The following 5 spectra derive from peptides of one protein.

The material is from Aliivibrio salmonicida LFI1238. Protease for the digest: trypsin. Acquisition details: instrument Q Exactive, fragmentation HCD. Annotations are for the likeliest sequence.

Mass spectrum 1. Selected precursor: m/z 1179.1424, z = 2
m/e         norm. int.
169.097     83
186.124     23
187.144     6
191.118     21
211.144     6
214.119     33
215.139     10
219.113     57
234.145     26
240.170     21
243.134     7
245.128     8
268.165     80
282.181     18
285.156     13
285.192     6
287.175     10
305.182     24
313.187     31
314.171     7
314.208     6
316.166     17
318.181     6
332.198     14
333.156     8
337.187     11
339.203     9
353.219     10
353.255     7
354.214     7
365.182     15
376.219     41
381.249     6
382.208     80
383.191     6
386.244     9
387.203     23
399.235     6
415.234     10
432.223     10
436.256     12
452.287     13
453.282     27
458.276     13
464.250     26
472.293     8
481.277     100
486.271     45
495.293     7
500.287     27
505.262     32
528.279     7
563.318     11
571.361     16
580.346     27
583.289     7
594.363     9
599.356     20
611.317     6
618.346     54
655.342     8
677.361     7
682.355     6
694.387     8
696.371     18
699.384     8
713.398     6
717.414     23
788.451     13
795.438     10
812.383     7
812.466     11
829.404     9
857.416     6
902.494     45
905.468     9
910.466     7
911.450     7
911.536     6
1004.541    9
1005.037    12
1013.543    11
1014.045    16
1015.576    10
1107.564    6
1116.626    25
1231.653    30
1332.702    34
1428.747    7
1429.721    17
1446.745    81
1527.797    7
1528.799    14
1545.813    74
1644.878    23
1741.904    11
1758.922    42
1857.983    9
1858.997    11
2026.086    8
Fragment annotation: 234.15 (y2 +SK) | 305.18 (y3 +A) | 376.22 (y4 +A) | 505.26 (y5 +E) | 618.35 (y6 +L) | 717.41 (y7 +V) | 788.45 (y8 +A) | 902.49 (y9 +N) | 1015.58 (y10 +I) | 1116.63 (y11 +T) | 1231.65 (y12 +D) | 1332.70 (y13 +T) | 1446.75 (y14 +N) | 1545.81 (y15 +V) | 1644.88 (y16 +V) | 1758.92 (y17 +N) | 1857.98 (y18 +V) | 2026.09 (y20 +PA) | 1013.54 (y20++) | 219.11 (b2 +FA) | 332.20 (b3 +L) | 500.29 (b5 +PA) | 599.36 (b6 +V) | 713.40 (b7 +N) | 812.47 (b8 +V) | 911.54 (b9 +V) | 287.18 (y3-H2O) | 1429.72 (y14-NH3) | 1527.80 (y15-H2O) | 1528.80 (y15-NH3) | 1741.90 (y17-NH3) | 1004.54 (y20-H2O++) | 1005.04 (y20-NH3++) | 696.37 (b7-NH3) | 795.44 (b8-NH3) | 191.12 (a2) | 472.29 (a5) | 571.36 (a6) | 169.10 (internal PA) | 186.12 (internal VN-CO) | 187.14 (internal TI-CO) | 211.14 (internal LP) | 214.12 (internal VN) | 215.14 (internal TI) | 243.13 (internal LE) | 268.17 (internal PAV) | 282.18 (internal ALP) | 285.16 (internal AVN) | 313.19 (internal VNV) | 314.17 (internal LEA) | 353.22 (internal ALPA) | 381.25 (internal LPAV) | 382.21 (internal PAVN) | 481.28 (internal PAVNV) | 580.35 (internal PAVNVV) | 1014.05 (y20++ 13C) | 1859.00 (y18 13C)
Likeliest peptide: FALPAVNVVNTDTINAVLEAASK
P(correct): 0.99
Could also be: -

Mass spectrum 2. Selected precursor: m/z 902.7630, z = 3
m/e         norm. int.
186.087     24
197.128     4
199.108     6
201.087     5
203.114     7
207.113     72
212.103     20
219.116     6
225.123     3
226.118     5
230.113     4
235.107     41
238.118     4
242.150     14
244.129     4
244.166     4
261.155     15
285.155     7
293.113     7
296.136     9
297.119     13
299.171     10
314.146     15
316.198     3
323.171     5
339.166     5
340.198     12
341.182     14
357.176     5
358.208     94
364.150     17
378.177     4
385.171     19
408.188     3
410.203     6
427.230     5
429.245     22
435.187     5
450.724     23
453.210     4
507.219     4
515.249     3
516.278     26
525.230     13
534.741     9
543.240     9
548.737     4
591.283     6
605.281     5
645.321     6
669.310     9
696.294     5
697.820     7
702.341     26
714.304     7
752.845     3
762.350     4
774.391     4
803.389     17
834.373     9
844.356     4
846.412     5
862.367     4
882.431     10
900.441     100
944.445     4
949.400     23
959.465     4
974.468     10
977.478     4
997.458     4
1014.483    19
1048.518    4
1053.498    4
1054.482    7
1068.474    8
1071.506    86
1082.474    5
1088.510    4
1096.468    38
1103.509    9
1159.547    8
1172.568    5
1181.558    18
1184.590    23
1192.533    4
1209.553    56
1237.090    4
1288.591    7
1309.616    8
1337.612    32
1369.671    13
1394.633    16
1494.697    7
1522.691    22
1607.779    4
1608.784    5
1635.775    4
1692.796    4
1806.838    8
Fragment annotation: 261.16 (y2 +NK) | 358.21 (y3 +P) | 429.25 (y4 +A) | 516.28 (y5 +S) | 645.32 (y6 +E) | 702.34 (y7 +G) | 803.39 (y8 +T) | 900.44 (y9 +P) | 450.72 (y9++) | 1014.48 (y10 +N) | 1071.51 (y11 +G) | 1184.59 (y12 +I) | 1369.67 (y14 +GQ) | 235.11 (b2 +AY) | 364.15 (b3 +E) | 435.19 (b4 +A) | 834.37 (b7 +ENR) | 949.40 (b8 +D) | 1096.47 (b9 +F) | 548.74 (b9++) | 1209.55 (b10 +L) | 605.28 (b10++) | 1337.61 (b11 +Q) | 669.31 (b11++) | 1394.63 (b12 +G) | 697.82 (b12++) | 1522.69 (b13 +Q) | 1635.78 (b14 +I) | 1692.80 (b15 +G) | 1806.84 (b16 +N) | 244.13 (y2-NH3) | 340.20 (y3-H2O) | 341.18 (y3-NH3) | 882.43 (y9-H2O) | 997.46 (y10-NH3) | 1053.50 (y11-H2O) | 1054.48 (y11-NH3) | 1309.62 (y24-NH3++) | 1192.53 (b10-NH3) | 752.85 (b13-H2O++) | 207.11 (a2) | 1068.47 (a9) | 1181.56 (a10) | 1494.70 (a13) | 1607.78 (a14) | 186.09 (internal QG) | 199.11 (internal PT) | 201.09 (internal EA) | 212.10 (internal NP) | 242.15 (internal LQ) | 285.16 (internal IGN) | 293.11 (internal YE) | 299.17 (internal LQG) | 314.15 (internal QGQ) | 385.17 (internal PTGE) | 427.23 (internal LQGQ) | 543.24 (internal PTGESA) | 1608.78 (a14 13C)
Likeliest peptide: AYEAENRDFLQGQIGNPTGESAPNK
P(correct): 0.99
Could also be: -

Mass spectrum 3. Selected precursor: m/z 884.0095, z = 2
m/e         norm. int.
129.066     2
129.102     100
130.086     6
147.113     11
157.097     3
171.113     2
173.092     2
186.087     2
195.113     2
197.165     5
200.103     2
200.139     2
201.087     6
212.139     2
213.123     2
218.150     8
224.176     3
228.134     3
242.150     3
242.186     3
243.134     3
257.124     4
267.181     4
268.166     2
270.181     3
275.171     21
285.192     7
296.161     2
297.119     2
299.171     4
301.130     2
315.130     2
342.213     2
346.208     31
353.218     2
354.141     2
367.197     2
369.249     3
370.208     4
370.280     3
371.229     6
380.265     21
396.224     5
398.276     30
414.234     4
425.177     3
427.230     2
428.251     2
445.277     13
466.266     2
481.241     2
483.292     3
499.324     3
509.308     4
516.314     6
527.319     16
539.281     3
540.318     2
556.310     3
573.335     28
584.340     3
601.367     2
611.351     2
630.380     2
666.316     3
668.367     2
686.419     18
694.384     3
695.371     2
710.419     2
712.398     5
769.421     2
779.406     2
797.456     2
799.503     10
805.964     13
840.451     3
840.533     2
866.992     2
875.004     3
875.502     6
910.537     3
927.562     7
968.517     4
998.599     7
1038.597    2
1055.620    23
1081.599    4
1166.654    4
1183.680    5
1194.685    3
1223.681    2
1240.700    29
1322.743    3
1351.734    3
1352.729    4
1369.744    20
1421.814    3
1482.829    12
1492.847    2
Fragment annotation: 147.11 (y1 +K) | 218.15 (y2 +A) | 275.17 (y3 +G) | 346.21 (y4 +A) | 445.28 (y5 +V) | 516.31 (y6 +A) | 573.34 (y7 +G) | 686.42 (y8 +L) | 799.50 (y9 +I) | 927.56 (y10 +Q) | 998.60 (y11 +A) | 1055.62 (y12 +G) | 1183.68 (y13 +Q) | 1240.70 (y14 +G) | 1369.74 (y15 +E) | 1482.83 (y16 +L) | 805.96 (y17++ +K) | 157.10 (b2 +GV) | 285.19 (b3 +K) | 398.28 (b4 +L) | 527.32 (b5 +E) | 584.34 (b6 +G) | 712.40 (b7 +Q) | 769.42 (b8 +G) | 840.45 (b9 +A) | 968.52 (b10 +Q) | 1081.60 (b11 +I) | 1194.69 (b12 +L) | 1322.74 (b14 +GA) | 1421.81 (b15 +V) | 1492.85 (b16 +A) | 130.09 (y1-NH3) | 200.14 (y2-H2O) | 428.25 (y5-NH3) | 556.31 (y7-NH3) | 910.54 (y10-NH3) | 1038.60 (y12-NH3) | 1166.65 (y13-NH3) | 1223.68 (y14-NH3) | 1351.73 (y15-H2O) | 797.46 (y17-NH3++) | 267.18 (b3-H2O) | 268.17 (b3-NH3) | 380.27 (b4-H2O) | 509.31 (b5-H2O) | 694.38 (b7-H2O) | 695.37 (b7-NH3) | 129.10 (a2) | 370.28 (a4) | 499.32 (a5) | 875.00 (p-H2O++) | 875.50 (p-NH3++) | 129.07 (internal GA) | 171.11 (internal LG) | 186.09 (internal GQ) | 200.10 (internal AQ) | 228.13 (internal GAV) | 242.15 (internal QI) | 242.19 (internal KL) | 243.13 (internal LE) | 257.12 (internal QGA) | 297.12 (internal EGQ-H2O) | 299.17 (internal GAVA) | 315.13 (internal EGQ) | 353.22 (internal KLE-H2O) | 370.21 (internal GAQI) | 371.23 (internal KLE) | 1352.73 (y15-H2O 13C)
Likeliest peptide: GVKLEGQGAQILGAVAGAK
P(correct): 0.99
Could also be: -

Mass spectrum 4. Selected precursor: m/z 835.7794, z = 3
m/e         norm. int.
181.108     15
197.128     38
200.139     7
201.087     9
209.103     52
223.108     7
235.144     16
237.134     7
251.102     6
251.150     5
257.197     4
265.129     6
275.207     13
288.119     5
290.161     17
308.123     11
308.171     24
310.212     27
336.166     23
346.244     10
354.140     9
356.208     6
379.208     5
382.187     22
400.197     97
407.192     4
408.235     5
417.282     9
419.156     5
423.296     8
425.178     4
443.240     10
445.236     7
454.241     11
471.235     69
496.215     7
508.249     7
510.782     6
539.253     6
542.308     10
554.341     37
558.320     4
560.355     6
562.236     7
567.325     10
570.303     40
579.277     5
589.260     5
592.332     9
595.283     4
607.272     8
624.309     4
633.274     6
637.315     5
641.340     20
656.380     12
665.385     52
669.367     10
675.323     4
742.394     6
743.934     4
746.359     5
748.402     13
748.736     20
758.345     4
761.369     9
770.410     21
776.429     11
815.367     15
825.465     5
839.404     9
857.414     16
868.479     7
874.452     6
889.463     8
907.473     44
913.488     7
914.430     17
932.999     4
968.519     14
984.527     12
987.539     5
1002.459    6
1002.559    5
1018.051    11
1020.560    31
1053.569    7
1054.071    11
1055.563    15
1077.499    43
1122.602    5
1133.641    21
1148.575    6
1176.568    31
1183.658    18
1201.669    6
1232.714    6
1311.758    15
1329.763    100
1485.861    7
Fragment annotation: 275.21 (y2 +KK) | 346.24 (y3 +A) | 417.28 (y4 +A) | 554.34 (y5 +H) | 669.37 (y6 +D) | 770.41 (y7 +T) | 907.47 (y8 +H) | 454.24 (y8++) | 1020.56 (y9 +L) | 510.78 (y9++) | 1133.64 (y10 +I) | 567.33 (y10++) | 1232.71 (y11 +V) | 1329.76 (y12 +P) | 665.39 (y12++) | 1485.86 (y14 +GV) | 933.00 (y17++ +ESY) | 968.52 (y18++ +A) | 1018.05 (y19++ +V) | 1053.57 (y20++ +A) | 748.40 (y21+++ +H) | 400.20 (b3 +YVH) | 471.24 (b4 +A) | 570.30 (b5 +V) | 641.34 (b6 +A) | 857.41 (b8 +ES) | 1077.50 (b10 +YG) | 539.25 (b10++) | 1176.57 (b11 +V) | 637.32 (b12++ +P) | 257.20 (y2-H2O) | 889.46 (y8-H2O) | 445.24 (y8-H2O++) | 558.32 (y10-H2O++) | 1311.76 (y12-H2O) | 656.38 (y12-H2O++) | 382.19 (b3-H2O) | 839.40 (b8-H2O) | 1002.46 (b9-H2O) | 235.14 (a2) | 443.24 (a4) | 542.31 (a5) | 1148.58 (a11) | 181.11 (internal HA-CO) | 197.13 (internal VP) | 200.14 (internal AK) | 201.09 (internal AE) | 209.10 (internal HA) | 223.11 (internal SY-CO) | 237.13 (internal VH) | 251.10 (internal SY) | 251.15 (internal LH) | 288.12 (internal AES) | 308.12 (internal SYG) | 308.17 (internal VHA) | 310.21 (internal PVI) | 354.14 (internal HTD) | 379.21 (internal HAVA) | 407.19 (internal SYGV) | 408.24 (internal HAAK) | 423.30 (internal PVIL) | 425.18 (internal TDHA) | 560.36 (internal PVILH) | 748.74 (y21+++ 13C) | 1054.07 (y20++ 13C)
Likeliest peptide: YVHAVAESYGVPVILHTDHAAKK
P(correct): 0.99
Could also be: -

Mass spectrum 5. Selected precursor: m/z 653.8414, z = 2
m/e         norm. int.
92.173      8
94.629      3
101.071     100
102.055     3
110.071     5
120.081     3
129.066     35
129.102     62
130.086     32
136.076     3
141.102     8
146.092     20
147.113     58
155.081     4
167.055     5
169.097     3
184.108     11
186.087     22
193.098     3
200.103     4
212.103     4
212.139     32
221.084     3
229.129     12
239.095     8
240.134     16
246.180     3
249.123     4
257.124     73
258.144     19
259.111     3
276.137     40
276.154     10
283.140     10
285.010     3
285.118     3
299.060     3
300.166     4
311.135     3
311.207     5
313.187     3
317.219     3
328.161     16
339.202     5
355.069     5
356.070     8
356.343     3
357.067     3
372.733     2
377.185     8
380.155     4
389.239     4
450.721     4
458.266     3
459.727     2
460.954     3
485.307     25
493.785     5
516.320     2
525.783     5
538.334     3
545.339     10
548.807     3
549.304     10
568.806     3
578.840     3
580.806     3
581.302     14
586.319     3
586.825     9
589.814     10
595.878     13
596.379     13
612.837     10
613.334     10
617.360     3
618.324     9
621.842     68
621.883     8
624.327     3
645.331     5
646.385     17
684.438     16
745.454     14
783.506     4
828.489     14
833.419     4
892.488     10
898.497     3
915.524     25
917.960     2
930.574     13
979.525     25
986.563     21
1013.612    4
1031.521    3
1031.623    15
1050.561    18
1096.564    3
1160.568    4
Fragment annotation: 147.11 (y1 +K) | 276.15 (y2 +E) | 389.24 (y3 +L) | 545.34 (y4 +R) | 646.39 (y5 +T) | 745.45 (y6 +V) | 892.49 (y7 +M[+15.9949]) | 979.53 (y8 +S) | 1050.56 (y9 +A) | 525.78 (y9++) | 589.81 (y10++ +Q) | 618.32 (y11++ +G) | 129.07 (b2 +AG) | 257.12 (b3 +Q) | 328.16 (b4 +A) | 459.73 (b9++) | 1031.52 (b10 +L) | 1160.57 (b11 +E) | 129.10 (y1-H2O) | 130.09 (y1-NH3) | 258.14 (y2-H2O) | 828.49 (y7-CH4SO) | 915.52 (y8-CH4SO) | 986.56 (y9-CH4SO) | 493.79 (y9-CH4SO++) | 580.81 (y10-H2O++) | 581.30 (y10-NH3++) | 311.14 (b4-NH3) | 450.72 (b9-H2O++) | 101.07 (a2) | 229.13 (a3) | 300.17 (a4) | 621.84 (p-CH4SO++) | 645.33 (p-NH3++) | 186.09 (internal GQ) | 200.10 (internal QA) | 102.06 (immonium E)
Likeliest peptide: AGQASM[+15.9949]VTRLEK
P(correct): 0.99
Could also be: -

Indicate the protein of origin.
Fructose-bisphosphate aldolase (fbaA, B6EMW3).

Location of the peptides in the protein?
FALPAVNVVNTDTINAVLEAASK (30-52), GVKLEGQGAQILGAVAGAK (73-91), YVHAVAESYGVPVILHTDHAAKK (92-114), AYEAENRDFLQGQIGNPTGESAPNK (301-325), AGQASMVTRLEK (336-347).

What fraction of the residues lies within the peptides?
Out of 358 residues, 102; that is 28%.